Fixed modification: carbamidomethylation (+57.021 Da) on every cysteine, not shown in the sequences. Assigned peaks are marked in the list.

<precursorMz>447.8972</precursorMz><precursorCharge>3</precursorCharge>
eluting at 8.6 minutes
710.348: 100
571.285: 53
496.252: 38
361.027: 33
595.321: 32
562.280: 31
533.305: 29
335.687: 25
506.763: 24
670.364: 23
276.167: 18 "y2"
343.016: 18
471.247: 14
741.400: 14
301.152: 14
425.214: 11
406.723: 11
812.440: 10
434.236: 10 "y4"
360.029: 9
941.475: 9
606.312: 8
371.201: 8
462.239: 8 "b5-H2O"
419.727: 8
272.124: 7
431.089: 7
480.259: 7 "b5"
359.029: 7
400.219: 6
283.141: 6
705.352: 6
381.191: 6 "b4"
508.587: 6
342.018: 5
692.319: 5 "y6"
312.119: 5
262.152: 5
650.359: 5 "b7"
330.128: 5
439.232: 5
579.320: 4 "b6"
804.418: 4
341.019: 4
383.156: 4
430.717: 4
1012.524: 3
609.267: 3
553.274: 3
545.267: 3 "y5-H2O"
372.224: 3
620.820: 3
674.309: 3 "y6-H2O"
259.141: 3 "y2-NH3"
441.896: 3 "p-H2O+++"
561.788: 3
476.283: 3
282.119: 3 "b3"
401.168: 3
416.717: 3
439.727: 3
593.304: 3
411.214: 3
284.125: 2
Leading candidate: SGHVVVAEEGTTR
Probability correct: 0.90
Modified residues: none
Calculated mass: 1340.6684 Da
Mass error: +1.0 ppm
Matched intensity: 11%
Bonds covered: 7 of 12
Protein: 1-deoxy-D-xylulose-5-phosphate synthase (dxs, Q1D3G4)
Protein positions: 509-521
Order taken from the database: S1-H3, G10-T11, T12-R13

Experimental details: Sample species: Myxococcus xanthus DK 1622. Experimental condition: strain: DK1622 background; material: cells. The digest was prepared with trypsin. Mass spectrometer Orbitrap Exploris 480, fragmentation HCD.